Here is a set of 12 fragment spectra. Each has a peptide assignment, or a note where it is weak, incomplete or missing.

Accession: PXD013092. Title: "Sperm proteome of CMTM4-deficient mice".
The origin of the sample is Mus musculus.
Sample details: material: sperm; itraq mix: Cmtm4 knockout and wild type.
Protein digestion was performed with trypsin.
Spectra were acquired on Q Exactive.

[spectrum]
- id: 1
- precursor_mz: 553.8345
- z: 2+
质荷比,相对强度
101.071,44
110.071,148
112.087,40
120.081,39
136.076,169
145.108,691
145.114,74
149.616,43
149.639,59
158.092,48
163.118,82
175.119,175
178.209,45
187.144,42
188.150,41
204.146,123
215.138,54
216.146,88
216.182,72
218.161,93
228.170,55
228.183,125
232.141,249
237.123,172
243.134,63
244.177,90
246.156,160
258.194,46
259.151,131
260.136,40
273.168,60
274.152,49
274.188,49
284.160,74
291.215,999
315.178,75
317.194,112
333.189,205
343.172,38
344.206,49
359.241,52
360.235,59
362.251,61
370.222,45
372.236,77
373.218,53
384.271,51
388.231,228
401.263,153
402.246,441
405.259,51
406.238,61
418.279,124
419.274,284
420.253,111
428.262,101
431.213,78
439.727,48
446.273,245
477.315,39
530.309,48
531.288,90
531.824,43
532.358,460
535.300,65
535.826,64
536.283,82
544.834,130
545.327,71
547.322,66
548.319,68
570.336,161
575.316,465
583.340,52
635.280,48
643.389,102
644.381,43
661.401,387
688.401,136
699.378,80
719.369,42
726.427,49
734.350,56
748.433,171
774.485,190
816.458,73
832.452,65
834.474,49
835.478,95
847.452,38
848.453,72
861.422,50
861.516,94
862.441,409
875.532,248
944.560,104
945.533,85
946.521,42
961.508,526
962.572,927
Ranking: {"(itraq4)-STLELQK(itraq4)": 0.95}
Ion assignments: 101.071 is immonium Q; 145.108 is cleaved tag; 204.146 is a1; 232.141 is b1; 274.188 is y1-NH3; 291.215 is y1; 315.178 is b2-H2O; 333.189 is b2; 401.263 is y2-H2O; 402.246 is y2-NH3; 418.279 is a3; 419.274 is y2; 428.262 is b3-H2O; 446.273 is b3; 532.358 is y3; 544.834 is parent-H2O²⁺; 545.327 is parent-NH3²⁺; 547.322 is a4; 575.316 is b4; 643.389 is y4-H2O; 661.401 is y4; 688.401 is b5; 774.485 is y5; 816.458 is b6; 875.532 is y6

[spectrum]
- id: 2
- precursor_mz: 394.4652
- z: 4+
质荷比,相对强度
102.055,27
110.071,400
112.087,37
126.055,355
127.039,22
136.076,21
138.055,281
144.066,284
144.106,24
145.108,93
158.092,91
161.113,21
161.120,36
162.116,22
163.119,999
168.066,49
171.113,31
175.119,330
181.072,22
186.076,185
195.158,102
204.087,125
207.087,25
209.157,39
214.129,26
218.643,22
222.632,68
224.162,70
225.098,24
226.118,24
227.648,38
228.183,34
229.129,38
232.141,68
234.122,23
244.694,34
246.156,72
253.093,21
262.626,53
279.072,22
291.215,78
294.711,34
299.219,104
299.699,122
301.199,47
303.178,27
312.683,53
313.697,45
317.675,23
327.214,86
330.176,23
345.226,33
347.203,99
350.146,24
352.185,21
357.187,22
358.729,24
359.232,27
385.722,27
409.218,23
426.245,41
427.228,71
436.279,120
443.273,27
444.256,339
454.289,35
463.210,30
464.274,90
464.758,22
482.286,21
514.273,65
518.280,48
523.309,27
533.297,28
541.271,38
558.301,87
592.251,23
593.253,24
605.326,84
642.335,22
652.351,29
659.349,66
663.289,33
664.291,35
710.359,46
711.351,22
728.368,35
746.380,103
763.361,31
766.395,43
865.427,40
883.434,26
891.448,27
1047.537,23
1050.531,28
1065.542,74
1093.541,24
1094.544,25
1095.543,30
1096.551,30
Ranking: unidentified

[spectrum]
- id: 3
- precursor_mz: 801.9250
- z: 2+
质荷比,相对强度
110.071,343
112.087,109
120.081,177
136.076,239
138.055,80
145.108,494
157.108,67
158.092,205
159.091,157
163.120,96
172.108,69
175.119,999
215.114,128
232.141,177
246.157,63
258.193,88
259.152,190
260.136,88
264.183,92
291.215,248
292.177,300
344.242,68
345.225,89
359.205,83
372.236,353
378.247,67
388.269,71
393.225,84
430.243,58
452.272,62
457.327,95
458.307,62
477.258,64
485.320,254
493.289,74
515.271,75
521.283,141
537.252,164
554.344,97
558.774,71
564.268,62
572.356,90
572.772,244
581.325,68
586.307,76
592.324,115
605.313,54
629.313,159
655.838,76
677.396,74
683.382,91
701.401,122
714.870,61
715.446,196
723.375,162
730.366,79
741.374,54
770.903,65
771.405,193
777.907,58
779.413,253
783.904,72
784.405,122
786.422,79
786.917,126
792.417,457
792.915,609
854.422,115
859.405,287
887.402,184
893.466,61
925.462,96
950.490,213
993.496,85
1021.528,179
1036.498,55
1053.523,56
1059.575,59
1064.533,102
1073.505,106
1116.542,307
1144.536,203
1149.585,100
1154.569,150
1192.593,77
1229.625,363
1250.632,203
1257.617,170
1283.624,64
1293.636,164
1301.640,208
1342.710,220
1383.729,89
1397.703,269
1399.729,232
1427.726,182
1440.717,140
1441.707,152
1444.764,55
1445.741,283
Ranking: unassigned

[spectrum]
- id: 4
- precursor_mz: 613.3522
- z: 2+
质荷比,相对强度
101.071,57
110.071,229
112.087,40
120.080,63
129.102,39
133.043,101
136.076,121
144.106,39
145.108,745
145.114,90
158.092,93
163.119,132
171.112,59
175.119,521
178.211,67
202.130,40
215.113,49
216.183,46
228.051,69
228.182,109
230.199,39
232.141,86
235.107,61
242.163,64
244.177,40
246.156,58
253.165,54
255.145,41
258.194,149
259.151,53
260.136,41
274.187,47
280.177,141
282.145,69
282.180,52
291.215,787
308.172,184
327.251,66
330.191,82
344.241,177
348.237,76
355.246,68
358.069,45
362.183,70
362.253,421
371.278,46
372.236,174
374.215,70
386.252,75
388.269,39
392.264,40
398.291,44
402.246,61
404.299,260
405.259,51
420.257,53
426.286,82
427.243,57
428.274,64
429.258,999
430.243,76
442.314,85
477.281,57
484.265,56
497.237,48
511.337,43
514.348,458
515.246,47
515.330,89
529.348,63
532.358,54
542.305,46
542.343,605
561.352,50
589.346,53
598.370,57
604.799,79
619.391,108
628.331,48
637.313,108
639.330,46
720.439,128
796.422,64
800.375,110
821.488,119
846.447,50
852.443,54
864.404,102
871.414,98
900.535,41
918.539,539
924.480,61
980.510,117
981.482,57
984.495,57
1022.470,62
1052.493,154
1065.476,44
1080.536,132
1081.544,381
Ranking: {"(itraq4)-YPTTSQIK(itraq4)": 0.98}
Ion assignments: 101.071 is immonium Q; 136.076 is immonium Y; 145.108 is cleaved tag; 274.187 is y1-NH3; 280.177 is a1; 291.215 is y1; 308.172 is b1; 404.299 is y2; 514.348 is y3-H2O; 515.246 is internal PTTSQ; 515.330 is y3-NH3; 532.358 is y3; 619.391 is y4; 628.331 is internal PTTSQI; 720.439 is y5; 821.488 is y6; 900.535 is y7-H2O; 918.539 is y7

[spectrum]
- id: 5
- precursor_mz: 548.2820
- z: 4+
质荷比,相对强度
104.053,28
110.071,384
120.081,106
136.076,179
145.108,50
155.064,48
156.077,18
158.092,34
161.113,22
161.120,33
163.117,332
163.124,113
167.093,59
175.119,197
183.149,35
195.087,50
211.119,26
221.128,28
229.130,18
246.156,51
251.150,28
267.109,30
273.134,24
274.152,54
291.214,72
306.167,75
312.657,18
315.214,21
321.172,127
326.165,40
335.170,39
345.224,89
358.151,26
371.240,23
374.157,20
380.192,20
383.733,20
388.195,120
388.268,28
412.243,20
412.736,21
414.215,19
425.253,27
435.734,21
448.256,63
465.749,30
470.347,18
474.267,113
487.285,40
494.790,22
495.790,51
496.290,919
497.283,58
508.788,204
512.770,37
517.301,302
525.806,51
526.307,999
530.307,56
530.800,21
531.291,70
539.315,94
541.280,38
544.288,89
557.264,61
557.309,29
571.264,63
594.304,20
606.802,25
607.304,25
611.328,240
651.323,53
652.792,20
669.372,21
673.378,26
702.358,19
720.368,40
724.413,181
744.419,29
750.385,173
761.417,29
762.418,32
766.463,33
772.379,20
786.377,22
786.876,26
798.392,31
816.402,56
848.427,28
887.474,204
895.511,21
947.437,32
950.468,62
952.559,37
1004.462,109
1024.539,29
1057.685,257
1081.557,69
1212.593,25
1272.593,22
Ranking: unassigned

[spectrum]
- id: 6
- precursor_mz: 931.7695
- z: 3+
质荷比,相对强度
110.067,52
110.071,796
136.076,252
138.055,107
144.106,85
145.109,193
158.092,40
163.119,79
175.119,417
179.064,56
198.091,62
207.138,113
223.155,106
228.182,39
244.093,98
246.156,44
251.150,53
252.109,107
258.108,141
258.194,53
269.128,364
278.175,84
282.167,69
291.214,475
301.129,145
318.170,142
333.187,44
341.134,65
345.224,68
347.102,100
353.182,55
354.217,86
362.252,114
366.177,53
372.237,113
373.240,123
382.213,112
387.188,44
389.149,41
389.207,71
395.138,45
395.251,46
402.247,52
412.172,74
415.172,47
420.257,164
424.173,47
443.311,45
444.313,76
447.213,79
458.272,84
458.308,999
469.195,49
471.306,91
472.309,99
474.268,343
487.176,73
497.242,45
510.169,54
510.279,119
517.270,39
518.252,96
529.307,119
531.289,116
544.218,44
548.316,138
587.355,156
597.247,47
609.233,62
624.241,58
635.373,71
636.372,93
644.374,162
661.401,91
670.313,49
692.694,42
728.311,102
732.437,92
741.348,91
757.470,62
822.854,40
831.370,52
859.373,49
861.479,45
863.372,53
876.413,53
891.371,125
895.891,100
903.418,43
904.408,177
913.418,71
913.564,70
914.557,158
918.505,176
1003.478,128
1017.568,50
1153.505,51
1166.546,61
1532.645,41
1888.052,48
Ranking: unassigned

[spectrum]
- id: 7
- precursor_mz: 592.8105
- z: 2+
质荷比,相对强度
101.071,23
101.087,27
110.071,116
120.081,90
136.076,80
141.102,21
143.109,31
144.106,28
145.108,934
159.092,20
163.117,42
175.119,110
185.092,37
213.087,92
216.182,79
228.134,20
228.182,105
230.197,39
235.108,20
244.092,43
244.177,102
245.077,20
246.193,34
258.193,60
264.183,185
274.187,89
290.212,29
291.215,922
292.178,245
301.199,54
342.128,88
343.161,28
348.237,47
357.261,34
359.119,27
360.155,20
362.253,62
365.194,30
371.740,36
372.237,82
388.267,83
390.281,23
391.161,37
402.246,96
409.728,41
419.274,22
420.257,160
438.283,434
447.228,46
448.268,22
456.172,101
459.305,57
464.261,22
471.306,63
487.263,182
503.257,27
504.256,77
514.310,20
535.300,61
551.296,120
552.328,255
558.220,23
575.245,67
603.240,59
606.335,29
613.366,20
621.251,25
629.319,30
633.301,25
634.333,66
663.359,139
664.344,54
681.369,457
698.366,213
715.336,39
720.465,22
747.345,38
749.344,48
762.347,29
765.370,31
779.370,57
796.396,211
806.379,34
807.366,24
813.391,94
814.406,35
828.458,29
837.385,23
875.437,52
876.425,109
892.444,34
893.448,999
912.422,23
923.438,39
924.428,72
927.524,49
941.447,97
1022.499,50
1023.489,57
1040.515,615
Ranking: {"(itraq4)-VQDFMEK(itraq4)": 0.90}
Ion assignments: 101.071 is immonium Q; 120.081 is immonium F; 145.108 is cleaved tag; 216.182 is a1; 244.177 is b1; 274.187 is y1-NH3; 291.215 is y1; 372.237 is b2; 391.161 is internal QDF; 402.246 is y2-H2O; 420.257 is y2; 487.263 is b3; 551.296 is y3; 606.335 is a4; 634.333 is b4; 698.366 is y4; 765.370 is b5; 813.391 is y5; 923.438 is y6-H2O; 924.428 is y6-NH3; 941.447 is y6

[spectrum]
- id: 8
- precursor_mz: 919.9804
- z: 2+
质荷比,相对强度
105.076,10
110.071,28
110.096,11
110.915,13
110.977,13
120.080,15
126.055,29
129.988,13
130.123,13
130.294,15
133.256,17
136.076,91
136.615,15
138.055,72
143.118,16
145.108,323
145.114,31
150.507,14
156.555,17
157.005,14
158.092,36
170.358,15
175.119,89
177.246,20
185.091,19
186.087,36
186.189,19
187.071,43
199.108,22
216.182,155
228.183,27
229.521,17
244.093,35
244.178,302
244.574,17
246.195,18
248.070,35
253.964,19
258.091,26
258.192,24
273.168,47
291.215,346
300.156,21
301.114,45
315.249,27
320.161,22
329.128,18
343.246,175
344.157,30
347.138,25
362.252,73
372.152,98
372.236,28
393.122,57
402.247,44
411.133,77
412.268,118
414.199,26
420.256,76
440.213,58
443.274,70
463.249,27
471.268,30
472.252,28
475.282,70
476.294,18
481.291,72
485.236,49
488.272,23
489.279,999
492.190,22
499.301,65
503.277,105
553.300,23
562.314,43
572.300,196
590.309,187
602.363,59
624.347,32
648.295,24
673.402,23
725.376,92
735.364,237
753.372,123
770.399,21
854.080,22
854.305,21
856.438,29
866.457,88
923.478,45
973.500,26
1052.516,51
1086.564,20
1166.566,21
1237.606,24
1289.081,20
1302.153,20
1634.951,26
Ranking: not identified

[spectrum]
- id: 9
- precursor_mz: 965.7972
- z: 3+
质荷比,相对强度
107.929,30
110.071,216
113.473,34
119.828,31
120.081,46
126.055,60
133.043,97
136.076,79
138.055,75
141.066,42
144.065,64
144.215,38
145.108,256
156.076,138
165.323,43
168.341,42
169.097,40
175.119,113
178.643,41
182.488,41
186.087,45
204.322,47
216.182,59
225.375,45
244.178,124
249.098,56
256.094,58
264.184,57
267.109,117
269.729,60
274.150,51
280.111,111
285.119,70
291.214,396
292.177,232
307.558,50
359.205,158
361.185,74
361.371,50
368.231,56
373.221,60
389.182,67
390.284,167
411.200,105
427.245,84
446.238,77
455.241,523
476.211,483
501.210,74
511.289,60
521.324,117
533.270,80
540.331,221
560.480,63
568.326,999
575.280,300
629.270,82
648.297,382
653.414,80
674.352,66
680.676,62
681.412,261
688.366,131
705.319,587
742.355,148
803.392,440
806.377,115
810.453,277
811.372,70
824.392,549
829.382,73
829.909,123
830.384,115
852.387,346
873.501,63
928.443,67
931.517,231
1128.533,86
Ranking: unidentified

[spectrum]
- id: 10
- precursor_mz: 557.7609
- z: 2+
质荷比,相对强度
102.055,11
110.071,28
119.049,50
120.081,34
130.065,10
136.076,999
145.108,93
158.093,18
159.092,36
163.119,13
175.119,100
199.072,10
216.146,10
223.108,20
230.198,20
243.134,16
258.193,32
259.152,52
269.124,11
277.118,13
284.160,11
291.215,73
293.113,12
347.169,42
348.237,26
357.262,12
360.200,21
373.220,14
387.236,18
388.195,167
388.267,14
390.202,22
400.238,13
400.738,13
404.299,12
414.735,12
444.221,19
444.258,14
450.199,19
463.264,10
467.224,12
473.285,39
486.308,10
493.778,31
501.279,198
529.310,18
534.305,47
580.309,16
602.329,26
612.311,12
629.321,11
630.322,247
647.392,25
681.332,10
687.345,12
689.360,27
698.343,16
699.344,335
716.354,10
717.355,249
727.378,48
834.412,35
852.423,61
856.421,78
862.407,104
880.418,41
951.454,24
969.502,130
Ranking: no confident match

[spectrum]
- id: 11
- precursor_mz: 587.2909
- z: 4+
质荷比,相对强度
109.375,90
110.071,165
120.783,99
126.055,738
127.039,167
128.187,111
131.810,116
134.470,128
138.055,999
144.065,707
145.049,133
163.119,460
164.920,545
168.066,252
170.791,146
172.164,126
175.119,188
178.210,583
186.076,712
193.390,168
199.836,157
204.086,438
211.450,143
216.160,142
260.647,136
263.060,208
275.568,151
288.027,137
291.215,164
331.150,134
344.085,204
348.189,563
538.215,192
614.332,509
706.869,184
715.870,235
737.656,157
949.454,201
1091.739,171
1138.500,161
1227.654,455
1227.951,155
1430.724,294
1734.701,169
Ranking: not identified

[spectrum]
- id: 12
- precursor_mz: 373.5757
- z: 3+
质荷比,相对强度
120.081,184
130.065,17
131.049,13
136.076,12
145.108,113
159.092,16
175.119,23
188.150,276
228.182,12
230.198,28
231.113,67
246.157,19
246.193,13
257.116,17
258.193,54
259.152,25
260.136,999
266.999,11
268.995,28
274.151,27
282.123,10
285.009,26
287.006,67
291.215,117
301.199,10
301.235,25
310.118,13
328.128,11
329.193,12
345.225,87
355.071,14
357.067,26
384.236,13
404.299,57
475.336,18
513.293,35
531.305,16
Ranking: unassigned